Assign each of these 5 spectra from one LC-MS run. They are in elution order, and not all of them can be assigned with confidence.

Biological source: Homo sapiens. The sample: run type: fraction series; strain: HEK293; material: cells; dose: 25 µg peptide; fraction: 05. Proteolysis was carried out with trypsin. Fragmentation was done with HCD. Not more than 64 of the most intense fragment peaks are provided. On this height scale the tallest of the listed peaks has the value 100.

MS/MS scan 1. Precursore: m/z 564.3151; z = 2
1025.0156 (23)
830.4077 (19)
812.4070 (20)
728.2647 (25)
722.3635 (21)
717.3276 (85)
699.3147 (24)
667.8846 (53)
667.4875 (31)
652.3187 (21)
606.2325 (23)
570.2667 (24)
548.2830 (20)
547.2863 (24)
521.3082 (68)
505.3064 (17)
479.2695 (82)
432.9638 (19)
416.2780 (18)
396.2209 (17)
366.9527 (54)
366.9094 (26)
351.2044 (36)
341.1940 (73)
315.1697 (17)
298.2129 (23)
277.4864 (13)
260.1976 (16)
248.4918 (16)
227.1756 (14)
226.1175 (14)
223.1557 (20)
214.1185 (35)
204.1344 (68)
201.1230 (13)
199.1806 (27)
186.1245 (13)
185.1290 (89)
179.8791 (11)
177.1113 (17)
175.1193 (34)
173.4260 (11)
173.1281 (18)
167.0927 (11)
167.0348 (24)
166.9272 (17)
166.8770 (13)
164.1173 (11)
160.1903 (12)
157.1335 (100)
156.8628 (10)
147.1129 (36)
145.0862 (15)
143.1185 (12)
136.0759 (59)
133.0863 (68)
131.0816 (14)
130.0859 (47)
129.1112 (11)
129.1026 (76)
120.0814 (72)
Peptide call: AILIFNN(deam)HGK
Conf.: favoured, 70%
Lower-ranked matches: AILIFN(deam)NHGK (outside chance, 25%)
What each peak is (top candidate):
mz,ion
120.0814,imm F
129.1026,y1-H2O+
130.0859,y1-NH3+
147.1129,y1+
157.1335,a2+
185.1290,b2+
186.1245,y2-H2O+
204.1344,y2+
298.2129,b3+
341.1940,y3+
570.2667,y5+
717.3276,y6+
830.4077,y7+

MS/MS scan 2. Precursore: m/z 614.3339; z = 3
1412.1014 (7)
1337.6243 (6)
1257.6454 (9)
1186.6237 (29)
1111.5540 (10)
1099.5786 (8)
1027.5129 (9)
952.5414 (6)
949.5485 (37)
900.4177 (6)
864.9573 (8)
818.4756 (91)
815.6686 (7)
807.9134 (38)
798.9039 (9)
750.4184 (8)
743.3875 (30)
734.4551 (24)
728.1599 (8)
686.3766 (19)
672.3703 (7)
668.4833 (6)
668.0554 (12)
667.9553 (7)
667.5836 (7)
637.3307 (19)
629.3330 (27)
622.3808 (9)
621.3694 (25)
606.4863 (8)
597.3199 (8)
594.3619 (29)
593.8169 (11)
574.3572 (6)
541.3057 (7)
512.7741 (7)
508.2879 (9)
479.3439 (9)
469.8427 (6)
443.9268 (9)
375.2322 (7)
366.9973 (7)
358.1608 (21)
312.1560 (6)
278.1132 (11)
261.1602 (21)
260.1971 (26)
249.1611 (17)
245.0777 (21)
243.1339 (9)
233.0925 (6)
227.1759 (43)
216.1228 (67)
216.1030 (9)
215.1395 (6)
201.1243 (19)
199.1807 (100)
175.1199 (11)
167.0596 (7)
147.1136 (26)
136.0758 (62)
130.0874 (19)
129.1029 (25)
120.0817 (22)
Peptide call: ILQ(deam)DIASGSHPFSQVLK
Conf.: secure, 99%
Lower-ranked matches: none close
Precursor error: +3.7 ppm; Bond coverage: 9 of 16; Order taken from the database: D4-I5, G8-H10, P11-F12, S13-V15
What each peak is:
mz,ion
120.0817,imm F
129.1029,y1-H2O+
130.0874,y1-NH3+
147.1136,y1+
199.1807,a2+
215.1395,int LQ(deam)-CO
227.1759,b2+
243.1339,int LQ(deam)
245.0777,int Q(deam)D
260.1971,y2+
358.1608,int LQ(deam)D
512.7741,y9-H2O++
574.3572,y5+
593.8169,y11++
629.3330,y12++
672.3703,int PFSQVL
743.3875,y14++
798.9039,y15-H2O++
807.9134,y15++
818.4756,y7+
1099.5786,y10+
1186.6237,y11+
1257.6454,y12+
1337.6243,b13-NH3+

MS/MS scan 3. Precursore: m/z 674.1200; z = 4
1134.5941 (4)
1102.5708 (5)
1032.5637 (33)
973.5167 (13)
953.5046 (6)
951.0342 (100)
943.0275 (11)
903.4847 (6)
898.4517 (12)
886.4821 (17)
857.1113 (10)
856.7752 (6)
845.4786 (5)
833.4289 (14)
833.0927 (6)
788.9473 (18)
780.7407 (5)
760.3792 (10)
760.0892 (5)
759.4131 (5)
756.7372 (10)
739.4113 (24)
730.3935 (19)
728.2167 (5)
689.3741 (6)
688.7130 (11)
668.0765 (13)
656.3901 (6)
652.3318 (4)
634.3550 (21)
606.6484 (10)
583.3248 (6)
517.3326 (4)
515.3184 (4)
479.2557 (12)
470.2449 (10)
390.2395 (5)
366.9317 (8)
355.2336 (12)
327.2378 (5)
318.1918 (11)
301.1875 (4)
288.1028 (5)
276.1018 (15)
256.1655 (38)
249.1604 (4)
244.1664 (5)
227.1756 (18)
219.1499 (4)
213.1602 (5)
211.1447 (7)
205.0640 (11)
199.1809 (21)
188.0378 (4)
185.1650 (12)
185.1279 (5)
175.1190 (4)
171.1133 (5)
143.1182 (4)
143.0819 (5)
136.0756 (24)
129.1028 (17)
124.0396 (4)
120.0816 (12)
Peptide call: AALVAGM(ox)YPNLVHVDRENLVLTGPK
Conf.: secure, 99%
Lower-ranked matches: none close
Precursor error: +5.1 ppm; Bond coverage: 12 of 24; Order taken from the database: G6-M7, P9-N10, H13-V20, L21-T22, P24-K25
What each peak is:
mz,ion
129.1028,y1-H2O+
136.0756,imm Y
143.0819,b2+
143.1182,int VA-CO
171.1133,int VA
185.1279,int AL
185.1650,int LV-CO
205.0640,int GM(ox)
213.1602,int LV
244.1664,y2+
249.1604,y5-H2O++
256.1655,b3+
276.1018,int AGM(ox)
301.1875,y3+
327.2378,a4+
355.2336,b4+
515.3184,y5+
634.3550,y17+++
688.7130,y18+++
739.4113,y13++
756.7372,y20+++
788.9473,y14++
845.4786,y15++
951.0342,y17++
1032.5637,y18++
1134.5941,y20++

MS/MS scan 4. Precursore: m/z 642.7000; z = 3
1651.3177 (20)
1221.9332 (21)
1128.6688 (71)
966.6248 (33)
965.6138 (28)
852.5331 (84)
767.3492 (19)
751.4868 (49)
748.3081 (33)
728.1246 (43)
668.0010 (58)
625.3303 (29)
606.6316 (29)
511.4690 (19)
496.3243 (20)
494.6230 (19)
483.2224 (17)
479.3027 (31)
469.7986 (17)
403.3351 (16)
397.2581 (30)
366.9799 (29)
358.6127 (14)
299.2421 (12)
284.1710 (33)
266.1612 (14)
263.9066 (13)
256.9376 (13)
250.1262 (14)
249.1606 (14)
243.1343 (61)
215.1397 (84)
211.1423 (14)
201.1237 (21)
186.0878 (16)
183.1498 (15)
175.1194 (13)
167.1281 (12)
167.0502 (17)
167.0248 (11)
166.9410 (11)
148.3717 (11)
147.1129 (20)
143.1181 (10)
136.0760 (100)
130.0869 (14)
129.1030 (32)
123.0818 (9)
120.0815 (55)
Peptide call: IEANAGQLYLTGVVVLHK at M+1
Conf.: favoured, 65%
Lower-ranked matches: IEAN(deam)AGQLYLTGVVVLHK (outside chance, 15%); IEANAGQ(deam)LYLTGVVVLHK (outside chance, 10%)
What each peak is (top candidate):
mz,ion
129.1030,y1-H2O+
130.0869,y1-NH3+
136.0760,imm Y
147.1129,y1+
186.0878,int AN
215.1397,a2+
243.1343,b2+
266.1612,y2-H2O+
284.1710,y2+
397.2581,y3+
479.3027,y4-NH3+
496.3243,y4+
751.4868,y7+
852.5331,y8+
965.6138,y9+
966.6248,y9+ 13C
1128.6688,y10+

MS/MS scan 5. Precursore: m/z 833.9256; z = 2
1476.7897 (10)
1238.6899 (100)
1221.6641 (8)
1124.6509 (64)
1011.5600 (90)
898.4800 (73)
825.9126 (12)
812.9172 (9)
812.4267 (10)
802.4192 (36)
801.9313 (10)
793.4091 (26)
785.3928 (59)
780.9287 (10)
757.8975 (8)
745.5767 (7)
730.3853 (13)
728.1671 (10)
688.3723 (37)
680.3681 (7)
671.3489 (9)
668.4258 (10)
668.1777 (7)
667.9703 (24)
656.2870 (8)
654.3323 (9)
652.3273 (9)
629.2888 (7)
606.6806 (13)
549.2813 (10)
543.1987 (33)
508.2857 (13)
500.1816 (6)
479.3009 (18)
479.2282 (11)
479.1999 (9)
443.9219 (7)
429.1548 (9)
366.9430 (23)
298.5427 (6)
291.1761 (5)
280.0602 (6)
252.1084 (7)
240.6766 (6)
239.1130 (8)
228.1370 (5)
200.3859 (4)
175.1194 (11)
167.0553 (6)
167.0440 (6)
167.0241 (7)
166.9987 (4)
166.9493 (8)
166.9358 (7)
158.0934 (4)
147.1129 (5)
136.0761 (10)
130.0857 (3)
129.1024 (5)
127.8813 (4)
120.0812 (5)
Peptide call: (carb)-M(ox)THNLLLNYGLYR
Conf.: secure, 99%
Lower-ranked matches: none close
Precursor error: +4.2 ppm; Bond coverage: 10 of 12; Order taken from the database: G10-Y12
What each peak is:
mz,ion
136.0761,imm Y
158.0934,y1-NH3+
175.1194,y1+
239.1130,int TH
252.1084,int HN
429.1548,b3+
479.1999,b4-CH4SO+
508.2857,y4+
543.1987,b4+
654.3323,y5-NH3+
656.2870,b5+
671.3489,y5+
688.3723,y11++
730.3853,y12-NH3++
785.3928,y6+
898.4800,y7+
1011.5600,y8+
1124.6509,y9+
1221.6641,y10-NH3+
1238.6899,y10+
1476.7897,y12+